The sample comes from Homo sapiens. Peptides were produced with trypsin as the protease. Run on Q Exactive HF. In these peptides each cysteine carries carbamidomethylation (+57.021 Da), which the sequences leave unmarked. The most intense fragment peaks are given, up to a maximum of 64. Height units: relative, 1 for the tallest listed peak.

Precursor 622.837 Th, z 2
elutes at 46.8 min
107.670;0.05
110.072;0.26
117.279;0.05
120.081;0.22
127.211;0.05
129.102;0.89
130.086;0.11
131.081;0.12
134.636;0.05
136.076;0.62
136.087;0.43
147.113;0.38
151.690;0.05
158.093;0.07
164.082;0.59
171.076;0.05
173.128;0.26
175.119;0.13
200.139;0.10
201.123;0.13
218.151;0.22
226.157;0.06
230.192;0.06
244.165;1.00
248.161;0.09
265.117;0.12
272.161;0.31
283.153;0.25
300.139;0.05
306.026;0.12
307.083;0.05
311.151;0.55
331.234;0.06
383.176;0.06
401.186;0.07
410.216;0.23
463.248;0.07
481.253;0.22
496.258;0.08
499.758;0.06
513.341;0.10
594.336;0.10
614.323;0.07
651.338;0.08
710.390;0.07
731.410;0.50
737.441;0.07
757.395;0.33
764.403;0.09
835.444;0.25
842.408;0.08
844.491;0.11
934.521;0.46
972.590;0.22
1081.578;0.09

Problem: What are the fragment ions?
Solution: y1 +K 147.113, y2 +T 248.161, y4 +NT 463.248, y6 +ST 651.338, y7 +L 764.403, y8 +A 835.444, y9 +V 934.521, y10 +F 1081.578, b1 +[Delta:H(2)C(2)]-H 164.082, b2 +F 311.151, b3 +V 410.216, b4 +A 481.253, b5 +L 594.336, y1-H2O 129.102, y1-NH3 130.086, a1 136.087, a2 283.153, prec-NH3++ 614.323, internal LS-CO 173.128, internal LS 201.123, internal ALS 272.161, Imm-H 110.072, Imm-F 120.081

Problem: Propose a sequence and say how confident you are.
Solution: [Delta:H(2)C(2)]-HFVALSTNTTK [strong]

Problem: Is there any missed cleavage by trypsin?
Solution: The peptide contains none.

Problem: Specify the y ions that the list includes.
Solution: y1, y2, y4, y6, y7, y8, y9 and y10.

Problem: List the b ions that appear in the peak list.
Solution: b1, b2, b3, b4 and b5.